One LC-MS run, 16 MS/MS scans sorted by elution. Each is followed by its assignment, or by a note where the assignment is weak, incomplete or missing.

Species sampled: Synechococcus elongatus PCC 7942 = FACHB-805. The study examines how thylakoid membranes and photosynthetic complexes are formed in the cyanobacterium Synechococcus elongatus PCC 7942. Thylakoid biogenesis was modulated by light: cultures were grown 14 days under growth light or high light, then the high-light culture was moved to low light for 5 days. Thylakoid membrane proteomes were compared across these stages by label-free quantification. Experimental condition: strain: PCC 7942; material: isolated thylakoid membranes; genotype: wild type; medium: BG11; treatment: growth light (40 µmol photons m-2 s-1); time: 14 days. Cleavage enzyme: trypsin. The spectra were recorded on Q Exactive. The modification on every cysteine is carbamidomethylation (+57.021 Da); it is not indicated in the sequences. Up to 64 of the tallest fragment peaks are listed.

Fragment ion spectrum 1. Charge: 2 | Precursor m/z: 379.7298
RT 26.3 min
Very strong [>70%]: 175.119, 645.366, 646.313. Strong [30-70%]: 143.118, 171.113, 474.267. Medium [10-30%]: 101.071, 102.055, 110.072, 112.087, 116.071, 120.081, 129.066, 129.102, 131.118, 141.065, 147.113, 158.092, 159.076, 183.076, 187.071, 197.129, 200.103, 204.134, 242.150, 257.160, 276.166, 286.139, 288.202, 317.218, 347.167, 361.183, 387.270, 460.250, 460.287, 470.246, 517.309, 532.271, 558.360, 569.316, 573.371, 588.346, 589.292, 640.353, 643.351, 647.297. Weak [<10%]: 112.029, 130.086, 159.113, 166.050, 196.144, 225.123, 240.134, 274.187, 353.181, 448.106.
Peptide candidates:
1) LGAGSVVR (confidence 95%)
Error: +0.5 ppm
Share of listed intensity explained: 38%
Ion assignments:
  175.119 y1
  645.366 y7
  171.113 b2
  143.118 a2
  517.309 y5
  588.346 y6
  158.092 y1-NH3
  242.150 b3
  460.287 y4
  112.087 imm R-NH3
  257.160 y2-NH3
  274.187 y2

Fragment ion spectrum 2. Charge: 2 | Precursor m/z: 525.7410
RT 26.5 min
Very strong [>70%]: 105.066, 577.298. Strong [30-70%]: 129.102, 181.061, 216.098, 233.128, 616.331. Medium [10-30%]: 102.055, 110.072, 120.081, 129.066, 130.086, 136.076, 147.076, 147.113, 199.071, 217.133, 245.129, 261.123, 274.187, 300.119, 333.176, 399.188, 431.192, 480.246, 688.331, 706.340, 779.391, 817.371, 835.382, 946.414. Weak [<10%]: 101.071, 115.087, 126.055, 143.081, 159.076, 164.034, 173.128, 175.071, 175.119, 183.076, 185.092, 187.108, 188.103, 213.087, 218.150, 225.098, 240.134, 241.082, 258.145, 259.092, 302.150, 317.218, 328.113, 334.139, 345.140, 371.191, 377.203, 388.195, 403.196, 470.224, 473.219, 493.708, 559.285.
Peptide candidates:
1) SQEEPFGEK (confidence 99%)
Error: +0.8 ppm
Share of listed intensity explained: 44%
Ion assignments:
  577.298 y5
  216.098 b2
  129.102 y1-H2O
  147.113 y1
  333.176 y3
  835.382 y7
  102.055 imm E
  431.192 int EPFG
  199.071 b2-NH3
  120.081 imm F
  130.086 y1-NH3
  946.414 y8-NH3
  480.246 y4
  688.331 y6-H2O
  706.340 y6
  817.371 y7-H2O
  258.145 y2-H2O
  302.150 int PFG
  328.113 b3-NH3
  559.285 y5-H2O
  101.071 imm Q
  473.219 y8-H2O^2
  345.140 b3
  188.103 a2
  334.139 int FGE

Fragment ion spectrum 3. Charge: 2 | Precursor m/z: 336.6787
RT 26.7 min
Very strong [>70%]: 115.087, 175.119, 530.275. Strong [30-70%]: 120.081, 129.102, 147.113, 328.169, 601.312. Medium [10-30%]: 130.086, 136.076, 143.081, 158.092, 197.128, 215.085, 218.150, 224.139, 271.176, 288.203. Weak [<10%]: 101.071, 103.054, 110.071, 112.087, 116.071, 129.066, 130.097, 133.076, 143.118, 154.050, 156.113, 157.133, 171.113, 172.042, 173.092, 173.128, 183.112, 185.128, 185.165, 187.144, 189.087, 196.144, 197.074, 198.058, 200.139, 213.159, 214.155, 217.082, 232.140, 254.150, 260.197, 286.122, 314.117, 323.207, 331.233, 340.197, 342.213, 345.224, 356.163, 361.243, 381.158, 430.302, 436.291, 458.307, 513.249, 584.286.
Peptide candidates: unidentified

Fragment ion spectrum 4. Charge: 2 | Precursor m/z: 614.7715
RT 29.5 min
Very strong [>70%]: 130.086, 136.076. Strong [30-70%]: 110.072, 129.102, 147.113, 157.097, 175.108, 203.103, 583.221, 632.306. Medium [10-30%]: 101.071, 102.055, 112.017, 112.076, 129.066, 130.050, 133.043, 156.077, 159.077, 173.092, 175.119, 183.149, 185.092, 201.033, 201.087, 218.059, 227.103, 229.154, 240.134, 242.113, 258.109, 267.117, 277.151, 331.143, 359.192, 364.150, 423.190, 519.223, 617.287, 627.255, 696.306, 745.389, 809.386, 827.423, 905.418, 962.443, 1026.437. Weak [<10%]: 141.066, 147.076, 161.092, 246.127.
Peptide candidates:
1) TTGCLICM(ox)EK (confidence 95%)
Error: -1.1 ppm
Share of listed intensity explained: 53%
Ion assignments:
  130.086 y1-NH3
  129.102 y1-H2O
  175.108 a2
  583.221 y4
  203.103 b2
  147.113 y1
  632.306 y5-CH4SO
  519.223 y4-CH4SO
  696.306 y5
  962.443 y8-CH4SO
  133.043 imm C(cam)
  185.092 b2-H2O
  745.389 y6-CH4SO
  242.113 b3-H2O
  423.190 y3
  809.386 y6
  1026.437 y8
  331.143 int GCL
  102.055 imm E
  905.418 y7-CH4SO
  359.192 y3-CH4SO

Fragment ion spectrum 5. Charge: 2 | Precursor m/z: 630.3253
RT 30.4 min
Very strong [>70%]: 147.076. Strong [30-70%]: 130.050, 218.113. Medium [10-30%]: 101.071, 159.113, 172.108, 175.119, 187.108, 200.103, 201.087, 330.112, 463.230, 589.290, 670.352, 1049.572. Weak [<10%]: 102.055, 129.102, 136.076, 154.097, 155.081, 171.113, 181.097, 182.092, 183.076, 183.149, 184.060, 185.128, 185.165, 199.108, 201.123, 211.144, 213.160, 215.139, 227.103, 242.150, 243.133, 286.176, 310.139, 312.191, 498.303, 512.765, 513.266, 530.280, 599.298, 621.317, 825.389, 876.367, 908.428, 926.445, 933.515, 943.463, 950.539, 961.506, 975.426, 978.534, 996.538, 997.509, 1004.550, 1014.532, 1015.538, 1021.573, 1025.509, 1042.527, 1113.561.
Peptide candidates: no peptide assigned

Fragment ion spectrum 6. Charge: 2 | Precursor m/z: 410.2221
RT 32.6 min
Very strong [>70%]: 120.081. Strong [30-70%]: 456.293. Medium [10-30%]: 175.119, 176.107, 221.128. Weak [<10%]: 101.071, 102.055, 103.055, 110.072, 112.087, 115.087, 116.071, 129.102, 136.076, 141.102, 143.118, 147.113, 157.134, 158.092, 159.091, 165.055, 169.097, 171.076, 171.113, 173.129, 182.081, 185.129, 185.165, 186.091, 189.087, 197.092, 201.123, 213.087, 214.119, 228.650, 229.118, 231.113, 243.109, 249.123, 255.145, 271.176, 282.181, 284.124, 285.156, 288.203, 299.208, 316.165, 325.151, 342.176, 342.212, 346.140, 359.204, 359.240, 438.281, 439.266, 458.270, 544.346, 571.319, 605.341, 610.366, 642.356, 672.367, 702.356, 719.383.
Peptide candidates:
1) FTDPALR (confidence 98%)
Error: +1.2 ppm
Share of listed intensity explained: 71%
Ion assignments:
  120.081 imm F
  456.293 y4
  175.119 y1
  221.128 a2
  169.097 int PA
  231.113 b2-H2O
  571.319 y5
  249.123 b2
  439.266 y4-NH3
  228.650 y4^2
  672.367 y6
  359.240 y3
  158.092 y1-NH3
  271.176 y2-NH3
  288.203 y2
  282.181 int PAL
  141.102 int PA-CO
  112.087 imm R-NH3
  157.134 int AL-CO
  342.212 y3-NH3
  284.124 int DPA
  185.129 int AL
  346.140 b3-H2O
  213.087 int DP
  438.281 y4-H2O

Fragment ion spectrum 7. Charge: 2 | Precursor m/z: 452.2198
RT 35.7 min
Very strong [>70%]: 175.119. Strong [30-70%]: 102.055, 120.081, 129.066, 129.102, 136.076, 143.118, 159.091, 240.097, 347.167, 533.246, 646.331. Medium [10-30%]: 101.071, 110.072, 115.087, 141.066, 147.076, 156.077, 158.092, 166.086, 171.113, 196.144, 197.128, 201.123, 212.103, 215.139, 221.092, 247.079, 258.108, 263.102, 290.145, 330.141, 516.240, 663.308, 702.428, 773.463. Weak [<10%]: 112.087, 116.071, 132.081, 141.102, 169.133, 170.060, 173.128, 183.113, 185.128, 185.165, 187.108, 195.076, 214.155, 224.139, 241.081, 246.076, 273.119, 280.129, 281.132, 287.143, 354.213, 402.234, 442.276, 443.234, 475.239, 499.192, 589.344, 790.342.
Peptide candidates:
1) EQLWGDR (confidence 95%)
Error: +0.5 ppm
Share of listed intensity explained: 41%
Ion assignments:
  175.119 y1
  533.246 y4
  347.167 y3
  159.091 imm W
  240.097 b2-H2O
  646.331 y5
  102.055 a1
  258.108 b2
  158.092 y1-NH3
  290.145 y2
  330.141 y3-NH3
  101.071 imm Q
  112.087 imm R-NH3
  273.119 y2-NH3
  241.081 b2-NH3

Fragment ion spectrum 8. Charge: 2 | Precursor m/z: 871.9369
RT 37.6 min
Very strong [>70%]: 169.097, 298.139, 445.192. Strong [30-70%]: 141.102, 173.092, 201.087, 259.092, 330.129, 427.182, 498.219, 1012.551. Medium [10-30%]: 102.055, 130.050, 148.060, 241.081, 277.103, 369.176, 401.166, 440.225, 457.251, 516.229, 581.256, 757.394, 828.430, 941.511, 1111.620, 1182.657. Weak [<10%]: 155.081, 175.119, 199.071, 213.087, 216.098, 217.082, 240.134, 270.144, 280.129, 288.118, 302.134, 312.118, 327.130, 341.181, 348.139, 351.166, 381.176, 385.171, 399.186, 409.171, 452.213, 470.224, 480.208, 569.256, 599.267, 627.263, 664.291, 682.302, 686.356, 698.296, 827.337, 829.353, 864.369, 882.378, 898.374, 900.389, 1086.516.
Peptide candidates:
1) AGSESEAVAIAATQPGQR (confidence 99%)
Error: -0.1 ppm
Share of listed intensity explained: 17%
Ion assignments:
  1012.551 y10
  828.430 y8
  102.055 imm E
  457.251 y4
  941.511 y9
  757.394 y7
  1111.620 y11
  440.225 y4-NH3
  1182.657 y12
  686.356 y6
  175.119 y1
  327.130 b4-H2O
  216.098 b3

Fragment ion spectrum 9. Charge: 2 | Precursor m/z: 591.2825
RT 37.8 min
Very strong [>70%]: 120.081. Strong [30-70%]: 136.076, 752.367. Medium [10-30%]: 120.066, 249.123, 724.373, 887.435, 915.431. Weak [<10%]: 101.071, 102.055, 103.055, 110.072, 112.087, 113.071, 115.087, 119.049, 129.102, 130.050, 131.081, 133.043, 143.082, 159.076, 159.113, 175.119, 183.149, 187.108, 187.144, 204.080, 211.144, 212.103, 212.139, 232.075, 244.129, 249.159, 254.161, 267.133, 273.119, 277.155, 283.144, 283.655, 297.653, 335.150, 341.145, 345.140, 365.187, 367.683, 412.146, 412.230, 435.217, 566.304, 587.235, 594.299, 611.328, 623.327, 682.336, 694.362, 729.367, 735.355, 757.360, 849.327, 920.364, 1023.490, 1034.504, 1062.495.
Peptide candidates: not identified

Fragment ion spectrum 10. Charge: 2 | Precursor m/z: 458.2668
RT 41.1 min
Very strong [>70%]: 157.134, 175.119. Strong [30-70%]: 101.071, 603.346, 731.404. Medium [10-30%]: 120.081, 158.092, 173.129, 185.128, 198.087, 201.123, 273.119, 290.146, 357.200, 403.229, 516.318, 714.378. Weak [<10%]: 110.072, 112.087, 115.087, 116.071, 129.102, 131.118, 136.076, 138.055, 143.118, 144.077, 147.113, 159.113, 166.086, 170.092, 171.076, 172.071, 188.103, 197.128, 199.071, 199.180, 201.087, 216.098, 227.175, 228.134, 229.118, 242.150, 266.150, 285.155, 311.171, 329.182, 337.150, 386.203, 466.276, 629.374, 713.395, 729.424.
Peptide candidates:
1) ALQSILDR (confidence 98%)
Error: +0.6 ppm
Share of listed intensity explained: 80%
Ion assignments:
  157.134 a2
  175.119 y1
  603.346 y5
  101.071 imm Q
  731.404 y6
  403.229 y3
  357.200 y6-H2O^2
  185.128 b2
  714.378 y6-NH3
  290.146 y2
  516.318 y4
  201.123 int SI
  273.119 y2-NH3
  198.087 int QS-H2O
  173.129 int SI-CO
  158.092 y1-NH3
  386.203 y3-NH3
  713.395 y6-H2O
  311.171 int LQS-H2O
  242.150 int LQ
  199.180 int IL-CO
  112.087 imm R-NH3
  216.098 int QS
  329.182 int LQS
  229.118 int LD
  227.175 int IL
  188.103 int QS-CO

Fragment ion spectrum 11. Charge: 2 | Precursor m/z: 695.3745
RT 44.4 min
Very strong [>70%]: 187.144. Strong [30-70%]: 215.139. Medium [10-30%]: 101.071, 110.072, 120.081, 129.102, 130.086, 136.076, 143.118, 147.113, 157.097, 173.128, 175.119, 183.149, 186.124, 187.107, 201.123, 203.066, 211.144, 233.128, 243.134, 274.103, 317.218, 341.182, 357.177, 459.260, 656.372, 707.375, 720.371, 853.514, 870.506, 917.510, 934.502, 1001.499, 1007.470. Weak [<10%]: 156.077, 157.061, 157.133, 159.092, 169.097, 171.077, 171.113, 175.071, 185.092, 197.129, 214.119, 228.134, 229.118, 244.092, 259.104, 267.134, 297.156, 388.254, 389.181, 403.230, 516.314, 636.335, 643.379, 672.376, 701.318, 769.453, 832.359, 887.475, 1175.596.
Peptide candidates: none found

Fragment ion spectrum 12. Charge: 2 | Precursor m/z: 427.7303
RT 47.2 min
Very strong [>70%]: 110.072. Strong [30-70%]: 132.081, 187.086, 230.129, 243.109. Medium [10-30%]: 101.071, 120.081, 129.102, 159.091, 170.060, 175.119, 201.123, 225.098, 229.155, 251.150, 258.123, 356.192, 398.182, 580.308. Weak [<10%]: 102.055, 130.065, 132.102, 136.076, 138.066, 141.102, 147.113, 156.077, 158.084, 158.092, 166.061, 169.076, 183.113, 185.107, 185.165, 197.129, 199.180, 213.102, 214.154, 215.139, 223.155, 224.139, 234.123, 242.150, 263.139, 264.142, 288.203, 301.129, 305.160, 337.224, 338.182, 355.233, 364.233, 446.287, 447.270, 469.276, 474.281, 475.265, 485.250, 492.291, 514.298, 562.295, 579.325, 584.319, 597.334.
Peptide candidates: unidentified

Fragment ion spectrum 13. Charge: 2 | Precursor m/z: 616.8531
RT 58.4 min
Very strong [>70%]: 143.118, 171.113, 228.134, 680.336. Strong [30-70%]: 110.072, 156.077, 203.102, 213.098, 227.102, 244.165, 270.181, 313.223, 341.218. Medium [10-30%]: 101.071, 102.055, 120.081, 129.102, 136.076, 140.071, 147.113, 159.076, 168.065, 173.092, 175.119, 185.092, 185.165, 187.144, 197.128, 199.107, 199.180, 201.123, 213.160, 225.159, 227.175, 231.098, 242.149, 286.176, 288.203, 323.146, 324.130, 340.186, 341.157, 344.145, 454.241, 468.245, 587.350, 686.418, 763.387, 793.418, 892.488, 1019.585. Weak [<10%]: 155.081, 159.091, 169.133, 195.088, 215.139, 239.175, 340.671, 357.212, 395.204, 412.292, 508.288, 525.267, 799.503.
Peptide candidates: unknown

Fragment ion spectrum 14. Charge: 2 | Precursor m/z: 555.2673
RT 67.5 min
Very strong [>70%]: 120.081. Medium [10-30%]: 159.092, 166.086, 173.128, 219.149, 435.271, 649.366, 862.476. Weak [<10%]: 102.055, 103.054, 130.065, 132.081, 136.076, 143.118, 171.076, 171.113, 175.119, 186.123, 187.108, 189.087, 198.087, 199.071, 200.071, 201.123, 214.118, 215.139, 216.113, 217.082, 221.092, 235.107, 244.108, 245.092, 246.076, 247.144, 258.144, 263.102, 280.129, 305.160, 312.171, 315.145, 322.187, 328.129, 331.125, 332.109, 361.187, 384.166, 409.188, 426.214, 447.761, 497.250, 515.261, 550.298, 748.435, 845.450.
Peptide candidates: no confident match
Seems to contain ions of: FVNVVDLFR, charge 2, m/z 554.81; its peaks: y1 175.119, b2 247.144, y2 322.187, b3 361.187, y3 435.271, y4 550.298, y5 649.366, y6 748.435, y7 862.476

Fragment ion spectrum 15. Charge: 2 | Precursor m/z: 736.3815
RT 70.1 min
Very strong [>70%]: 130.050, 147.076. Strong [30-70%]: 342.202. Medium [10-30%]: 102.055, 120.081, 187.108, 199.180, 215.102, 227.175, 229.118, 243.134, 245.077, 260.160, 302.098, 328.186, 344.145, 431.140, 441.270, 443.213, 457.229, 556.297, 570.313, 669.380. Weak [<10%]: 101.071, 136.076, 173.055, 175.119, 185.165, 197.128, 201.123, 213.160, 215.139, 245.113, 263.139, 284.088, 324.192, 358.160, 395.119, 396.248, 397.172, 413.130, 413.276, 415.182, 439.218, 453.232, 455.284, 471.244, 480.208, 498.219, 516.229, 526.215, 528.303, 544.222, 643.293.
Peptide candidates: unidentified

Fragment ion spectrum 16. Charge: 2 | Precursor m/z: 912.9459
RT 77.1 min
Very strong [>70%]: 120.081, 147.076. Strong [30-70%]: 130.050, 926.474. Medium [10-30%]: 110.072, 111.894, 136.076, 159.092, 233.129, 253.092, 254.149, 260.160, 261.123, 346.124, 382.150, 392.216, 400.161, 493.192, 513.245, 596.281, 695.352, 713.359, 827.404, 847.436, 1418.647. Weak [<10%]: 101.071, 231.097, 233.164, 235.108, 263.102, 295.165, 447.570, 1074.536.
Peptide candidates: no confident match